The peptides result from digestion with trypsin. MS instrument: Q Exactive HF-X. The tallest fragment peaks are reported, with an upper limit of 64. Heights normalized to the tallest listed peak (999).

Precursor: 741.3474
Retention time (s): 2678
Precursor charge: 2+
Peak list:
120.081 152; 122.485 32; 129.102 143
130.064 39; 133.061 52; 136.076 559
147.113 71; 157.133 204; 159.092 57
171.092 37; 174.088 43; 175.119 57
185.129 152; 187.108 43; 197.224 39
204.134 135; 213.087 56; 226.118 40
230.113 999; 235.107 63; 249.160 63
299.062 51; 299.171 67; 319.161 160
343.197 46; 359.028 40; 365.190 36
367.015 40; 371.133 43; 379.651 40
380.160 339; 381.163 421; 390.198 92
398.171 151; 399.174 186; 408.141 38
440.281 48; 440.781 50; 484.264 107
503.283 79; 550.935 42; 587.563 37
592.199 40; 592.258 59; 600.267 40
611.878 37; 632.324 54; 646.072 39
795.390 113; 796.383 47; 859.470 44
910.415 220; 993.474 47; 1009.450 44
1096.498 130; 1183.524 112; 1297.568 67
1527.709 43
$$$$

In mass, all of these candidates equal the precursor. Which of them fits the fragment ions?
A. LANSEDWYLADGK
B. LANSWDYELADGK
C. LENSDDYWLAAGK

B fits best. Matched b and y ions stand at 11 for A, 13 for B and 2 for C.

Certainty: secure
Fragment matches:
129.102	y1-H2O
136.076	Imm-Y
147.113	y1
157.133	a2
159.092	Imm-W
185.129	b2
187.108	y2-NH3
204.134	y2
299.171	b3
319.161	y3
390.198	y4
408.141	int(DYE)
503.283	y5
632.324	y6
795.390	y7
910.415	y8
1096.498	y9
1183.524	y10
1297.568	y11